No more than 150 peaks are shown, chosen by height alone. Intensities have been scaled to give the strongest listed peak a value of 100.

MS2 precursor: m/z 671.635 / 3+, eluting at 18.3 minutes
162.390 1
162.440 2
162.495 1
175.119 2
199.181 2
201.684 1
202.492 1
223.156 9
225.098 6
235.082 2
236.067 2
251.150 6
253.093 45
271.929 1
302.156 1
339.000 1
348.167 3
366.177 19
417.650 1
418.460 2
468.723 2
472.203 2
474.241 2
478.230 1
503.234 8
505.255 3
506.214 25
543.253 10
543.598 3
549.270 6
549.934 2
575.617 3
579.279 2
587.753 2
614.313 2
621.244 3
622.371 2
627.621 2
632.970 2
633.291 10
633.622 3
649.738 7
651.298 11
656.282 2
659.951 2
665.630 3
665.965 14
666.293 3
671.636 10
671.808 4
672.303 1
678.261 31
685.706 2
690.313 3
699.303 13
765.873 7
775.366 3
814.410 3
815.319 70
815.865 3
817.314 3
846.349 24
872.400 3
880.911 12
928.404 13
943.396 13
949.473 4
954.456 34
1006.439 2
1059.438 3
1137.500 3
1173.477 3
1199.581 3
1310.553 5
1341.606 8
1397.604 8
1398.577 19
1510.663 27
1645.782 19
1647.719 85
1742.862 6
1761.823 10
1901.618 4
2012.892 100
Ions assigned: y1 (175.119); internal HI-CO (223.156); y3^2+ (225.098); b2-H2O (235.082); internal HI (251.150); b2 (253.093); b3-H2O (348.167); b3 (366.177); b8-H2O^2+ (468.723); b4 (503.234); y4 (506.214); b9^2+ (543.253); y5 (621.244); y16^3+ (633.291); y16^3+ isotope (633.622); prec-H2O^3+ (665.630); prec-NH3^3+ (665.965); prec-NH3^3+ isotope (666.293); prec^3+ (671.636); y6 (678.261); y12^2+ (699.303); y7 (815.319); y14-NH3^2+ (815.865); y15-NH3^2+ (872.400); y15^2+ (880.911); y8 (928.404); b8 (954.456); y9 (1059.438); y10 (1173.477); y11 (1310.553); y12 (1397.604); y13 (1510.663); y14 (1647.719); prec (2012.892)
What it could be:
  DHIHISHNMLHGDGC[Carbamidomethyl]NR - firm
PTMs: carbamidomethylation on C15 | Calculated mass: 2011.8853 Da | Intensity explained: 74% | Bonds covered: 15 of 16 | Precursor neutral mass: 2011.883 Da | Stretches of unproven order: C15-N16

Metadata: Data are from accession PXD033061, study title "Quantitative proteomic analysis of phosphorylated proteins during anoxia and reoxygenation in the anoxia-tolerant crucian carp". The sample was obtained from Carassius carassius. Conditions of this sample: material: brain; extract: phosphopeptides (TiO2 enrichment). Protein digestion was performed with trypsin. Acquired on Q Exactive.